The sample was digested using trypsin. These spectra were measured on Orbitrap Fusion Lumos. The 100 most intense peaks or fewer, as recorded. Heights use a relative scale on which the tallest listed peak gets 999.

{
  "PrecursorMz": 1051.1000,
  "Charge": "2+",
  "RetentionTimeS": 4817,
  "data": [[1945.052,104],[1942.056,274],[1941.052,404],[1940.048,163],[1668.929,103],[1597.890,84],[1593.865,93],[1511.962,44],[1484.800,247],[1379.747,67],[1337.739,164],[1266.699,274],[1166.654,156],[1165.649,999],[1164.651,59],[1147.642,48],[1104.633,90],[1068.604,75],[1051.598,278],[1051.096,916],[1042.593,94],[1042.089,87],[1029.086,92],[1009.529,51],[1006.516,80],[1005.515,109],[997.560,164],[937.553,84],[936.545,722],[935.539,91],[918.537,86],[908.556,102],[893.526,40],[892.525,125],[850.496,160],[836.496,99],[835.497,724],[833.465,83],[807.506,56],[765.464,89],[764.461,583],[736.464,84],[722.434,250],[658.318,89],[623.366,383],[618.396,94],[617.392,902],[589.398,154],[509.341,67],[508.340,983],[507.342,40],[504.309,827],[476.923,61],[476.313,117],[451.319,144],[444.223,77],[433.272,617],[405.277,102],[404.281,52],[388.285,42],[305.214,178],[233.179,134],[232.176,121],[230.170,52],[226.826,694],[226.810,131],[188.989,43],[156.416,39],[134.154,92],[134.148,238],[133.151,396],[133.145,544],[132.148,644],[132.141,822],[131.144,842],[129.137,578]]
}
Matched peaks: 451.319 y1 +K(+304.21), 508.340 y2 +G, 623.366 y3 +D, 722.434 y4 +V, 850.496 y5 +Q, 997.560 y6 +F, 1068.604 y7 +A, 1165.649 y8 +P, 1266.699 y9 +T, 1337.739 y10 +A, 1484.800 y11 +F, 1597.890 y12 +I, 1668.929 y13 +A, 433.272 b1 +(+304.21)-Q, 504.309 b2 +A, 617.392 b3 +I, 764.461 b4 +F, 835.497 b5 +A, 936.545 b6 +T, 1104.633 b8 +PA, 1593.865 b12, 833.465 y5-NH3, 1147.642 y8-H2O, 918.537 b6-H2O, 405.277 a1, 476.313 a2, 589.398 a3, 736.464 a4, 807.506 a5, 908.556 a6, 1042.089 precursor-H2O^2+, 1051.096 precursor^2+, 444.223 int(PAFQ), 658.318 int(PAFQVD), 305.214 cleaved tag, 129.137 tag reporter, 131.144 tag reporter, 132.141 tag reporter, 132.148 tag reporter, 133.145 tag reporter, 133.151 tag reporter, 134.148 tag reporter, 134.154 tag reporter, 509.341 y2 M+1, 618.396 b3 M+1, 765.464 b4 M+1, 836.496 b5 M+1, 937.553 b6 M+1, 1042.593 precursor-H2O^2+ M+1, 1051.598 precursor^2+ M+1, 1166.654 y8 M+1
Rank 1: (+304.21)-QAIFATPAFQVDGK(+304.21) (99%)
Formula: C85[13C]14H155N19[15N]4O26; Calculated mass: 2100.1865 Da; Precursor mass error: -0.5 ppm; Explained intensity: 84%; Backbone bonds with an ion: 13 of 13; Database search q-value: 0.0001; Measured neutral mass: 2100.185 Da